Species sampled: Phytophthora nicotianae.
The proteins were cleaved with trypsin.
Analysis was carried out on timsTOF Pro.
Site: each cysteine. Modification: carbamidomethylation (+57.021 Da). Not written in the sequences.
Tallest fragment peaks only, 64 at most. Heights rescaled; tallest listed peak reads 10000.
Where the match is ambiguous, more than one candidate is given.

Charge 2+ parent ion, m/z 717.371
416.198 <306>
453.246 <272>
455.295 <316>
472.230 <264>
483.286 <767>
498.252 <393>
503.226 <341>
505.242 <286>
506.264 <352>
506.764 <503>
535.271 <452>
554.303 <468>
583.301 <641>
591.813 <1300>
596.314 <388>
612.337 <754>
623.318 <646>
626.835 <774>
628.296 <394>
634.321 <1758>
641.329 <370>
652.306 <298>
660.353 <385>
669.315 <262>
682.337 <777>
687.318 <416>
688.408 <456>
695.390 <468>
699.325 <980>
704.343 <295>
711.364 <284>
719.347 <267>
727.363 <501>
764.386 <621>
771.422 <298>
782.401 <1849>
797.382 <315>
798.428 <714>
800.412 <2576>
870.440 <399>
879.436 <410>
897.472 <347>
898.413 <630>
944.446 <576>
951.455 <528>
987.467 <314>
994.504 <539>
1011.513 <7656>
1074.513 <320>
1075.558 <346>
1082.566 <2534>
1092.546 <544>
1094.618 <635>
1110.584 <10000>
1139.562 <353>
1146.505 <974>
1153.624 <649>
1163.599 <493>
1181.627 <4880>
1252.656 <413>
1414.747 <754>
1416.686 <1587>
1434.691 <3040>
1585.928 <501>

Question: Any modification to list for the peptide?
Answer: Negative.

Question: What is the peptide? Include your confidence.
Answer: LVGNVESTPNVAAY
Conf.: confident, 99%
Next best: none in contention

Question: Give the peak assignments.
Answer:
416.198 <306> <unassigned>
453.246 <272> <int(PNVAA)>
455.295 <316> <unassigned>
472.230 <264> <unassigned>
483.286 <767> <unassigned>
498.252 <393> <unassigned>
503.226 <341> <unassigned>
505.242 <286> <unassigned>
506.264 <352> <unassigned>
506.764 <503> <unassigned>
535.271 <452> <unassigned>
554.303 <468> <unassigned>
583.301 <641> <unassigned>
591.813 <1300> <unassigned>
596.314 <388> <unassigned>
612.337 <754> <b6>
623.318 <646> <unassigned>
626.835 <774> <unassigned>
628.296 <394> <unassigned>
634.321 <1758> <y6>
641.329 <370> <unassigned>
652.306 <298> <unassigned>
660.353 <385> <unassigned>
669.315 <262> <unassigned>
682.337 <777> <b7-NH3>
687.318 <416> <unassigned>
688.408 <456> <unassigned>
695.390 <468> <unassigned>
699.325 <980> <unassigned>
704.343 <295> <unassigned>
711.364 <284> <unassigned>
719.347 <267> <unassigned>
727.363 <501> <unassigned>
764.386 <621> <unassigned>
771.422 <298> <unassigned>
782.401 <1849> <b8-H2O>
797.382 <315> <unassigned>
798.428 <714> <unassigned>
800.412 <2576> <b8>
870.440 <399> <unassigned>
879.436 <410> <unassigned>
897.472 <347> <b9>
898.413 <630> <unassigned>
944.446 <576> <unassigned>
951.455 <528> <y9>
987.467 <314> <unassigned>
994.504 <539> <unassigned>
1011.513 <7656> <b10>
1074.513 <320> <unassigned>
1075.558 <346> <unassigned>
1082.566 <2534> <unassigned>
1092.546 <544> <unassigned>
1094.618 <635> <unassigned>
1110.584 <10000> <b11>
1139.562 <353> <unassigned>
1146.505 <974> <unassigned>
1153.624 <649> <a12>
1163.599 <493> <b12-H2O>
1181.627 <4880> <b12>
1252.656 <413> <b13>
1414.747 <754> <unassigned>
1416.686 <1587> <unassigned>
1434.691 <3040> <unassigned>
1585.928 <501> <unassigned>

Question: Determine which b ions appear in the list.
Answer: b6, b8, b9, b10, b11, b12 and b13.

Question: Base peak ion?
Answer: The identity of the m/z 1110.584 peak is b11: the first 11 residues (LVGNVESTPNV), charge 1+.

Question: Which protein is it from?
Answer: Hematopoietic prostaglandin D synthase (AM587_10017141, A0A0W8BY62), residues 220 to 233 (shared; other genes: 1).